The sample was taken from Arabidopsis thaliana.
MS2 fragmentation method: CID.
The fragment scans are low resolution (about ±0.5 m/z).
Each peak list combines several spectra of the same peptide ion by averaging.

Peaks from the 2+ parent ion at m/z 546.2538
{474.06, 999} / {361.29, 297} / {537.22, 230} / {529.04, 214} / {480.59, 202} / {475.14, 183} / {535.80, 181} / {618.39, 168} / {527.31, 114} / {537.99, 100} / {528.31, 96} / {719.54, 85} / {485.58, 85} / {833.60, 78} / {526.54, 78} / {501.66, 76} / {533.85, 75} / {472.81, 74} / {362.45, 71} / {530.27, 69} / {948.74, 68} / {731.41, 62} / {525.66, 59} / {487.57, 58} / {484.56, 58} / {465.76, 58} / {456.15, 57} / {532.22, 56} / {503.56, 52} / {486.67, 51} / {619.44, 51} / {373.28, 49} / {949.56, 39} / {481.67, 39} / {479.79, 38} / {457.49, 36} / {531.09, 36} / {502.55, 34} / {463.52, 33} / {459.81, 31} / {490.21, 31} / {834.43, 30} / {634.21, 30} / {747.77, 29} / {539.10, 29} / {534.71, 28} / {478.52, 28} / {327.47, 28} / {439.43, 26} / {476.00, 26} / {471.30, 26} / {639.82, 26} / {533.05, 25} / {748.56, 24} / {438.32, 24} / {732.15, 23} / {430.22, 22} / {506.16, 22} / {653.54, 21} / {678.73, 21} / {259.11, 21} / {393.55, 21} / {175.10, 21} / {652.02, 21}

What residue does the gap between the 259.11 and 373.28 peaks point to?
The separation is 114.17, consistent with asparagine (N) at residue mass 114.04.

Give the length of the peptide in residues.
The peptide has 9 residues.

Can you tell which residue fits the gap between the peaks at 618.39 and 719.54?
The spacing of 101.15 matches threonine (T), whose residue mass is 101.05.

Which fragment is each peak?
361.29 y2+; 618.39 y5+; 719.54 y6+; 833.60 y7+; 259.11 b2+; 373.28 b3+; 474.06 b4+; 731.41 b7+; 527.31 b5-H2O+; 537.22 precursor-H2O++; 362.45 y2+ iso1; 475.14 b4+ iso1; 619.44 y5+ iso1; 834.43 y7+ iso1

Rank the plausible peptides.
* (+28.03)-DDNTAGEWK(+28.03) | near certain